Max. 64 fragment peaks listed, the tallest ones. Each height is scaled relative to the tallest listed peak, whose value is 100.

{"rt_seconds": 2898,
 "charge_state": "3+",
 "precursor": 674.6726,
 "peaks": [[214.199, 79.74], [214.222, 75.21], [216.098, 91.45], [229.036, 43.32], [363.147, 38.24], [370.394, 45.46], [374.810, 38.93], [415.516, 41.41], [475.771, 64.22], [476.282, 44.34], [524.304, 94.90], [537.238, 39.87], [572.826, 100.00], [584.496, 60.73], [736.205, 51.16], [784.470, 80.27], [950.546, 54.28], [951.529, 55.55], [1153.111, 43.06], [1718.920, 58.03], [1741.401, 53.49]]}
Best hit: TNIDESAM[Oxidation]PPPPPQGVK[Lactyl]R [very low]
Neutral mass: 2020.996 Da
Peak labels:
b2 216.10
y8++ 475.77
y9++ 524.30
y10++ 572.83
y8 950.55

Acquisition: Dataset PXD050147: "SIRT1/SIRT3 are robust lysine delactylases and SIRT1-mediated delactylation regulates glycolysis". The sample was prepared from Homo sapiens. Experimental condition: strain: HepG2; material: cells; health: hepatoblastoma; genotype: SIRT1 knockout; extract: lysine lactylation peptide enrichment (pan anti-Kla). For digestion, trypsin was used. Instrument: Q Exactive HF (fragmentation by HCD).